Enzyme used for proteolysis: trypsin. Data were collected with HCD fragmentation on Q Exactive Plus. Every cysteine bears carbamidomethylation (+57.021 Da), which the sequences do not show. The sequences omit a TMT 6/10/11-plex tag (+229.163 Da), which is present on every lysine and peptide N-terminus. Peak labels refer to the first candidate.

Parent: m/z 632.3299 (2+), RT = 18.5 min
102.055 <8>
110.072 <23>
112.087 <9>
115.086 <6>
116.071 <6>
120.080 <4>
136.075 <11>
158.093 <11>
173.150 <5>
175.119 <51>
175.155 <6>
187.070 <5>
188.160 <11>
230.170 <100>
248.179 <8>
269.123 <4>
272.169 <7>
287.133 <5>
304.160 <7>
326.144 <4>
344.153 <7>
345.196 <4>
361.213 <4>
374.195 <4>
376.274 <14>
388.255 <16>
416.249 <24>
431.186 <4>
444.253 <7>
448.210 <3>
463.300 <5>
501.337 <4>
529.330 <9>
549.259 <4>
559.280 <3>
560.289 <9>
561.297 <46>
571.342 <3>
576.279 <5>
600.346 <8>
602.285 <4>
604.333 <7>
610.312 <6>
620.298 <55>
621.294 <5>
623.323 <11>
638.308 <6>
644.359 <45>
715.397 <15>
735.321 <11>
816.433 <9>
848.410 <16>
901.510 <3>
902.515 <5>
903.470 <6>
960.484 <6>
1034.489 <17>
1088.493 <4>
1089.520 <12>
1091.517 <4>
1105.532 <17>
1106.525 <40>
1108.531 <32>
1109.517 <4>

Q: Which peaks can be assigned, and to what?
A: imm(E) at 102.055, imm(R-17) at 112.087, y1-17 at 158.093, y1 at 175.119, int(DA) at 187.070, cleaved tag at 230.170, y2-17 at 287.133, y2 at 304.160, y3-17 at 344.153, a1 at 388.255, b1 at 416.249, y4-17 at 431.186, y4 at 448.210, a2 at 501.337, b2 at 529.330, y5 at 549.259, y6-18 at 602.285, y6 at 620.298, precursor-18^2 at 623.323, b3 at 644.359, b4 at 715.397, y7 at 735.321, b5 at 816.433, y8 at 848.410, b6 at 903.470, b7 at 960.484, b8 at 1089.520

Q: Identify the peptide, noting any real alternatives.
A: WIDATSGER
Estimated confidence: 99%
Competing matches: none found

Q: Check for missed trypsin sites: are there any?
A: No.

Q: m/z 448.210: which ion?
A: The annotation at m/z 448.210 is y4, which stands for the last 4 residues (SGER), charge 1+.

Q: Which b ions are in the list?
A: b1, b2, b3, b4, b5, b6, b7 and b8.